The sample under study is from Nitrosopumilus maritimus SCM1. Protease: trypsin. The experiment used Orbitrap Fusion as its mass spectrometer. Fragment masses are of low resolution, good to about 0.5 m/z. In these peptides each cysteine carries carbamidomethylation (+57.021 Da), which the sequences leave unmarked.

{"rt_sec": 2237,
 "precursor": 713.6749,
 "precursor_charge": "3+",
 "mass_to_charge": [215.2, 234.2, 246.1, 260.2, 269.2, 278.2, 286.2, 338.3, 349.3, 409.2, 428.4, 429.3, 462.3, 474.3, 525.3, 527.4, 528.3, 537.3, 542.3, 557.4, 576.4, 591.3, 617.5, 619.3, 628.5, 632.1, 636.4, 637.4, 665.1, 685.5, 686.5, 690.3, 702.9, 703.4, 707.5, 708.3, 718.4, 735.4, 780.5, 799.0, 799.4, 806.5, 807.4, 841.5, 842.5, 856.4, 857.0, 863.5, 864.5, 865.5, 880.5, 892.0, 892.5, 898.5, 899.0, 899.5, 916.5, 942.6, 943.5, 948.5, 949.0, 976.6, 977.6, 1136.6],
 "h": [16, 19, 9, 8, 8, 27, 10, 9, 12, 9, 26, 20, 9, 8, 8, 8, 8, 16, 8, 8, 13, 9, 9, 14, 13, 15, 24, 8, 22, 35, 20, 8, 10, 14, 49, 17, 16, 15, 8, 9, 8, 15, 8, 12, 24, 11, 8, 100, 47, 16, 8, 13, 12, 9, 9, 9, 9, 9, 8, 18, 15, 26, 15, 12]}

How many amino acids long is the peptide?
Number of residues: 19.

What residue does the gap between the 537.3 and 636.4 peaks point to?
The gap equals 99.1 and corresponds to valine (V), which has a residue mass of 99.1.

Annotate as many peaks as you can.
234.2 y2 +SK, 349.3 y3 +D, 462.3 y4 +L, 576.4 y5 +N, 707.5 y6 +M, 806.5 y7 +V, 863.5 y8 +G, 976.6 y9 +L, 1136.6 y10 +C, 702.9 y13 2+ +GPN, 278.2 b2 +YN, 409.2 b3 +M, 537.3 b4 +Q, 269.2 b4 2+, 636.4 b5 +V, 735.4 b6 +V, 260.2 b2-H2O, 619.3 b5-NH3, 718.4 b6-NH3, 637.4 b5 M+1, 708.3 y6 M+1, 807.4 y7 M+1, 864.5 y8 M+1, 977.6 y9 M+1

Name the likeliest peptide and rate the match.
YNMQVVGPNCLGVMNLDSK, 0.99

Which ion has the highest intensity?
Peak at m/z 863.5, assigned y8: the last 8 residues (GVMNLDSK), charge 1+.

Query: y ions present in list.
y2, y3, y4, y5, y6, y7, y8, y9, y10 and y13.